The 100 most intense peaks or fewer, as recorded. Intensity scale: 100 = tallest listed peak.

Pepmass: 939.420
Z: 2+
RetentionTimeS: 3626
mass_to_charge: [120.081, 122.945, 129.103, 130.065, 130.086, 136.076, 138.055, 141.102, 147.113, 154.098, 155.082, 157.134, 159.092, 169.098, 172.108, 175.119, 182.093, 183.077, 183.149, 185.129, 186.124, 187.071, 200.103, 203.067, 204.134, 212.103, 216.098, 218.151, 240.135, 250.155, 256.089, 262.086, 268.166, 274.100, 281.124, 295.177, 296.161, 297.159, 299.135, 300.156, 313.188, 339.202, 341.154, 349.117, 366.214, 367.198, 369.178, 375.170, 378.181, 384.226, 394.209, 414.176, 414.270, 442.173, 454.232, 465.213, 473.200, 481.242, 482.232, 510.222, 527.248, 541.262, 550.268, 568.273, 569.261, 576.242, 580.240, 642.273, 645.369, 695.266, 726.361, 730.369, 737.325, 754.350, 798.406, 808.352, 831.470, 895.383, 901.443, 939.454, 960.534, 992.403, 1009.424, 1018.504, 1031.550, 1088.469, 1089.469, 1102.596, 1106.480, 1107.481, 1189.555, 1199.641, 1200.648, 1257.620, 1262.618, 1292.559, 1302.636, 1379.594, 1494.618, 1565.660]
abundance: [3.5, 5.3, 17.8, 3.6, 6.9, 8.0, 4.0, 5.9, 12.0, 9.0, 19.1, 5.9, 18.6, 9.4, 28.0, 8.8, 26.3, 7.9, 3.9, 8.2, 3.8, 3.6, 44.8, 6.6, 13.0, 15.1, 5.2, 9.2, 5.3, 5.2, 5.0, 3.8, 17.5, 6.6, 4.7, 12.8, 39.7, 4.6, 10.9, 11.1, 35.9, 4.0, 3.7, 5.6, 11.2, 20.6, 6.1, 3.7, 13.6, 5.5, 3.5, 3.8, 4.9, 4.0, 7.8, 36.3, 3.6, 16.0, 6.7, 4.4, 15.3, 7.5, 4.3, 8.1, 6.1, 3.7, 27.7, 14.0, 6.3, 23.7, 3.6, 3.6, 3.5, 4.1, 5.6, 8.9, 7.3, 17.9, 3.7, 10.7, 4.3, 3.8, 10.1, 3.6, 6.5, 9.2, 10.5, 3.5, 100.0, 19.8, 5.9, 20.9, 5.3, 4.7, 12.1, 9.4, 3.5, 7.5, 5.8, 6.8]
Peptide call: QAIADSWPNSLDDSC[+57.0215]AK
Estimated probability: 99%
Mods: carbamidomethylation on C15 | Elemental formula: C78H120N22O30S | Calculated monoisotopic mass: 1876.8261 Da | Protein: NAD-dependent epimerase/dehydratase domain-containing protein (TDE_2401, Q73JL7) | Measured neutral mass: 1876.825 Da
Labelled peaks: 1106.48 = y10, 200.10 = b2, 296.16 = b3-NH3, 465.21 = y4, 313.19 = b3, 172.11 = a2, 580.24 = y5, 182.09 = b2-H2O, 695.27 = y6, 367.20 = b4-NH3, 1107.48 = y10 iso1, 159.09 = imm W, 895.38 = y8, 129.10 = y1-H2O, 481.24 = b5-H2O, 527.25 = int. PNSLD, 212.10 = int. PN, 642.27 = int. PNSLDD, 378.18 = y3, 295.18 = b3-H2O, 147.11 = y1, 366.21 = b4-H2O, 300.16 = int. IAD, 299.14 = int. PNS, 1089.47 = y10-H2O iso1, 1009.42 = y9, 1292.56 = y11, 218.15 = y2, 1088.47 = y10-H2O, 808.35 = y7, 185.13 = int. AI, 568.27 = b6-H2O, 183.08 = b2-NH3, 1379.59 = y12, 130.09 = y1-NH3, 1565.66 = y14, 203.07 = int. DS, 569.26 = b6-NH3, 157.13 = int. AI-CO, 1494.62 = y13, 384.23 = b4, 281.12 = int. PNS-H2O, 754.35 = b7-H2O, 992.40 = y9-NH3, 187.07 = int. AD

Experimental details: The analysed material came from Treponema denticola ATCC 35405. Recorded for this sample: strain: ATCC 35405. The sample was digested using trypsin. Measured on Q Exactive (HCD).